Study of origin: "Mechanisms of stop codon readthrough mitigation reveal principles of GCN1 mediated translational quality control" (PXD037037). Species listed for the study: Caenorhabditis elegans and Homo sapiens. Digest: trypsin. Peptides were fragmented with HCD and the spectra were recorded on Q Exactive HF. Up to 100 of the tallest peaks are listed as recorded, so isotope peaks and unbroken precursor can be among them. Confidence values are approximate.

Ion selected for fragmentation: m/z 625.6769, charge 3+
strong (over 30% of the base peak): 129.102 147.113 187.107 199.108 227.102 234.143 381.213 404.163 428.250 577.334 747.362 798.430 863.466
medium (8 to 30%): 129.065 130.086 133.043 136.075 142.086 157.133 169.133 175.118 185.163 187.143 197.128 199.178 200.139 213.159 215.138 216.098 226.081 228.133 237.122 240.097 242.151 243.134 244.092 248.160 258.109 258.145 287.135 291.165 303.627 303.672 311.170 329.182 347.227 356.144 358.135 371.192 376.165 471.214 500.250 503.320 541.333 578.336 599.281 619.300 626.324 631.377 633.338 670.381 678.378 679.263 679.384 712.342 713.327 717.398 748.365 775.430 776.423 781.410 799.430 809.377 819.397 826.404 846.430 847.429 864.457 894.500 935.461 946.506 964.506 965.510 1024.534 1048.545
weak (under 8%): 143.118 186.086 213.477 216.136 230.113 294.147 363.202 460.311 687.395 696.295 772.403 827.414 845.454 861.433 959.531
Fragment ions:
mz,ion
129.102,y1-H2O
130.086,y1-NH3
147.113,y1
216.136,y2-H2O
234.143,y2
287.135,int(TGQ)
311.170,b3-H2O
329.182,b3
363.202,y3-H2O
371.192,int(LEQ)
381.213,y3
428.250,b4
541.333,b5
577.334,y5
578.336,y5+i
670.381,b6
678.378,y6
679.384,y6+i
781.410,b7-NH3
798.430,b7
799.430,b7+i
845.454,y8-H2O
846.430,y8-NH3
847.429,y8-NH3+i
863.466,y8
894.500,b8-NH3
946.506,y9-H2O
964.506,y9
965.510,y9+i
Potential peptides:
1. AAK[Carboxymethyl]VLEQLTGQTPVFSK (60%)